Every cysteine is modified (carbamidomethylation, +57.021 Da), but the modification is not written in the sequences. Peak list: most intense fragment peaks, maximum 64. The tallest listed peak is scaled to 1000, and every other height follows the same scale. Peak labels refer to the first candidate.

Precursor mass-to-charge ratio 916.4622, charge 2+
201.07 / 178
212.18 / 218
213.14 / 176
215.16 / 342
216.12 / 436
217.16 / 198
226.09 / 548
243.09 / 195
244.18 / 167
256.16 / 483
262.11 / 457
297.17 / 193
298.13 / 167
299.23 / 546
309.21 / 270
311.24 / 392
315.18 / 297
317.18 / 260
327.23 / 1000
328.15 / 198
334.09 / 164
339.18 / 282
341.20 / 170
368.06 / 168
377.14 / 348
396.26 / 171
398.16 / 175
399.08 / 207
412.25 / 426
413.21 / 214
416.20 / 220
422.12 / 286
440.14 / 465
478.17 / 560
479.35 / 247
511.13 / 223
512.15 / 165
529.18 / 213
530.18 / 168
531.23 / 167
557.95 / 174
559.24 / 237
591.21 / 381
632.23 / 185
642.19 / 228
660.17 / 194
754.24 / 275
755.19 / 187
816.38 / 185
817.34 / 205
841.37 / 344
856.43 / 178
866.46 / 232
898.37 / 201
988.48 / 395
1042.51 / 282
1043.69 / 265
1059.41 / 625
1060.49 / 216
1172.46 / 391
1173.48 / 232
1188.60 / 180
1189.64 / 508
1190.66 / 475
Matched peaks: 262.11 y2 | 377.14 y3 | 478.17 y4 | 591.21 y5 | 754.24 y6 | 841.37 y7 | 988.48 y8 | 1059.41 y9 | 1172.46 y10 | 817.34 y15++ | 256.16 b3 | 327.23 b4 | 440.14 b5 | 660.17 b7 | 1042.51 y9-NH3 | 309.21 b4-H2O | 422.12 b5-H2O | 642.19 b7-H2O | 412.25 a5 | 632.23 a7 | 1173.48 y10 M+1
Candidate: TPGAIGYLAFSYLTDDK [almost certain, 99%]
PTMs: none
Formula: C85H126N18O27
Theoretical neutral mass: 1830.9040 Da
Share of listed intensity explained: 43%
Bond coverage: 13 of 16
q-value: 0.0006
Protein match: Phosphate-binding protein PstS (pstS, P46338)
Location: 206-222
Precursor neutral mass: 1830.910 Da
Specificity: one end was not made by the enzyme
Residues the ladder does not order: T1-P2, G6-Y7, D16-K17

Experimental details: Sample species: Bacillus subtilis subsp. subtilis NCIB 3610 = ATCC 6051 = DSM 10. Protease used: trypsin. The spectra were recorded with HCD fragmentation. Low-resolution MS/MS; allow 0.5 m/z on fragment masses.